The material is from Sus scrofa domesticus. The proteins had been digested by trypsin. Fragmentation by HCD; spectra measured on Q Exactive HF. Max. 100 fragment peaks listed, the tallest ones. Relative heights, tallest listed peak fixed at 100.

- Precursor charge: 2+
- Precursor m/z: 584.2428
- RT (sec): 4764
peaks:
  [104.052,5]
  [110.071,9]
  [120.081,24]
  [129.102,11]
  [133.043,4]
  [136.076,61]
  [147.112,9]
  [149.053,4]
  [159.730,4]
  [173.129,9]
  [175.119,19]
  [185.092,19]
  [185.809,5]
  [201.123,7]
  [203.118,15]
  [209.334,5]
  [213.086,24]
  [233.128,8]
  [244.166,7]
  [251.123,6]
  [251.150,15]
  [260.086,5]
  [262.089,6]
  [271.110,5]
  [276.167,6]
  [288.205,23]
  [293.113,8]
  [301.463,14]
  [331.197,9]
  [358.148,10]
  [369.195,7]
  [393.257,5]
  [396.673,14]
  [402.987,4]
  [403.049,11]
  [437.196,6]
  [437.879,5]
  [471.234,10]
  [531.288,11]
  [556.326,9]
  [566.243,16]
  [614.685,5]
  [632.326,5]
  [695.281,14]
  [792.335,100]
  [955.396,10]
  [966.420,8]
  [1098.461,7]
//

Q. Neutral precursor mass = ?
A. Computed: 1166.471 Da. Method: (m/z − 1.00728) × 2.

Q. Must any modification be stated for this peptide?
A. No reportable modification.

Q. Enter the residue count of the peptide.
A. Length: 9 residues.

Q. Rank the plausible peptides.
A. {"DPYPEEMMR": "confident"}

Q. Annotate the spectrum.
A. 792.335 y6; 136.076 imm(Y); 213.086 b2; 175.119 y1; 185.092 a2; 566.243 y4; 695.281 y5; 396.673 y6 2+; 955.396 y7; 437.196 y3; 104.052 imm(M)

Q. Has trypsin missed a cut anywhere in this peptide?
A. No missed cleavages.

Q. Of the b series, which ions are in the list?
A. b2.

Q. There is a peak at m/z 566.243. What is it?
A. m/z 566.243 represents y4, namely the last 4 residues (EMMR), charge 1+.